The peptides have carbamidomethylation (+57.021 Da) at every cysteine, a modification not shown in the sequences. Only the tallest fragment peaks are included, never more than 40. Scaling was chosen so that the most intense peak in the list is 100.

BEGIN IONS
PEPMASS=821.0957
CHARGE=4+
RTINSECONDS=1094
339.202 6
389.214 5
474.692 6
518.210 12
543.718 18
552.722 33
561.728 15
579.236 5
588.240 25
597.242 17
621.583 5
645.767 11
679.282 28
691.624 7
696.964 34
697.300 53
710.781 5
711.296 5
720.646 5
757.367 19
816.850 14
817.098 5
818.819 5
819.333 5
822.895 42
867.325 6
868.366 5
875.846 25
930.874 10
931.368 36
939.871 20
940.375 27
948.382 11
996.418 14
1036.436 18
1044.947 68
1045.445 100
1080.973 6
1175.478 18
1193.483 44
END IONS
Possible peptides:
1) TEHSHSPGDSSAPIQNTDCCHSSERDGGQK, probability 0.90
Chemical formula: C127H197N45O54S2 | Calculated mass: 3280.3494 Da | Mass error: +1.3 ppm | Share of listed intensity explained: 86% | Bonds covered: 11 of 29 | From protein: Zinc finger protein Rlf (RLF, Q13129) | Location: 1623-1652 | Precursor neutral mass: 3280.354 Da | Residues whose order the peaks leave open: T1-S6, P7-D9, T17-D18, C19-D26, G27-K30
Peak identities: PIQ internal = 339.202, y4+ = 389.214, b9++ = 474.692, b10++ = 518.210, b11-H2O++ = 552.722, b11++ = 561.728, b12-H2O++ = 588.240, b12++ = 597.242, b13++ = 645.767, b6+ = 679.282, y18+++ = 696.964, y18+++ isotope = 697.300, y12++ = 710.781, y19+++ = 720.646, parent-NH3++++ = 816.850, parent-NH3++++ isotope = 817.098, y14++ = 818.819, y15-NH3++ = 867.325, y24+++ = 868.366, y15++ = 875.846, y16-H2O++ = 930.874, y16-NH3++ = 931.368, y16++ = 939.871, y16++ isotope = 940.375, b9+ = 948.382, y17++ = 996.418, y18-NH3++ = 1036.436, y18++ = 1044.947, y18++ isotope = 1045.445, b12-H2O+ = 1175.478, b12+ = 1193.483

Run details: The sample material stems from Homo sapiens. Conditions of this sample: strain: U2OS; treatment: hydroxyurea; time: 24 h; extract: His10-SUMO-2 conjugate purification (denaturing). The peptides come from proteins digested with trypsin. Peptides were fragmented with HCD.